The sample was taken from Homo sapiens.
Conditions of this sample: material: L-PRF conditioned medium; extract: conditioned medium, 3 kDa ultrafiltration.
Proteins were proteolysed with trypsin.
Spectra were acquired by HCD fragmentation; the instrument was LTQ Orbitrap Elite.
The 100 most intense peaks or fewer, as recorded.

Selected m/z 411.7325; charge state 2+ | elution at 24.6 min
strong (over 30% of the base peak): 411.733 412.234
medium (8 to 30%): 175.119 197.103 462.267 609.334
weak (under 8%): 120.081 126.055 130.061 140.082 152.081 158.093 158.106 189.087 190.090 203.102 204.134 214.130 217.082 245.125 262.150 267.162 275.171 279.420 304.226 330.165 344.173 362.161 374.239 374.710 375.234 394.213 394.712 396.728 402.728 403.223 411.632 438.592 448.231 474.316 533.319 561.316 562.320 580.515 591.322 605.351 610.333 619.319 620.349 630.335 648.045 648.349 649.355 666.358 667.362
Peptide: GRFLSSR
How sure: more likely than not
Competing matches: GRFSLSR, less likely
Precursor neutral mass: 821.450 Da
Peak assignments, taking the likeliest candidate: y1 175.119, y2 262.150, y4 462.267, y5 609.334, b2 214.130, b5 561.316, b6 648.349, y1-NH3 158.093, y2-NH3 245.125, y5-H2O 591.322, y6-NH3 2+ 374.710, b2-NH3 197.103, b3-NH3 344.173, b6-H2O 630.335, a5 533.319, a6 620.349, precursor-H2O 2+ 402.728, precursor-NH3 2+ 403.223, precursor 2+ 411.733, immonium F 120.081, precursor 2+ 13C 412.234, b5 13C 562.320, y5 13C 610.333, b6 13C 649.355